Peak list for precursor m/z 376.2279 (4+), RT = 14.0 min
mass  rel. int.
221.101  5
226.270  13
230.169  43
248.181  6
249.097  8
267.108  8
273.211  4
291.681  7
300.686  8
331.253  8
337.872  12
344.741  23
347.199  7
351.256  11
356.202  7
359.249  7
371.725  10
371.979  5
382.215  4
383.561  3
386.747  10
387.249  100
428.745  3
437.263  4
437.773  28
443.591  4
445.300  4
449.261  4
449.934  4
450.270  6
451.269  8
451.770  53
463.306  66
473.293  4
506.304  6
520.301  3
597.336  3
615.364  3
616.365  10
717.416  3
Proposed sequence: (+229.16)-AK(+229.16)DEHSK(+229.16) (moderate, 70%); alternatively something unlisted (very weak, 30%)
Measured neutral mass: 1500.882 Da
Annotated peaks: 230.169 -> whole tag, 249.097 -> int EH-H2O, 267.108 -> int EH, 273.211 -> a1+, 291.681 -> y3-H2O++, 300.686 -> y3++, 347.199 -> b5+++, 356.202 -> y4-H2O++, 359.249 -> y1-NH3+, 371.725 -> precursor-H2O++++, 371.979 -> precursor-H2O++++ M+1, 387.249 -> b3++, 445.300 -> y2-H2O+, 451.770 -> b4++, 463.306 -> y2+, 473.293 -> int K(+229.16)D, 520.301 -> b5++

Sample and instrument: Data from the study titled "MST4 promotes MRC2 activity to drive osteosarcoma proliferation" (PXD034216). The sample analysed here came from Homo sapiens. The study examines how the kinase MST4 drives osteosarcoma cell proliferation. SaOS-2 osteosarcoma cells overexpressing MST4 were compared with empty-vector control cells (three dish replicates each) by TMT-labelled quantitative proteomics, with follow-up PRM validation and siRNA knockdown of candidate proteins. Conditions of this sample: strain: SaOS-2; material: osteosarcoma cells; tmt mix: MST4 overexpression and empty vector control, three replicates each. The digesting enzyme was trypsin. These are HCD spectra acquired on Orbitrap Fusion.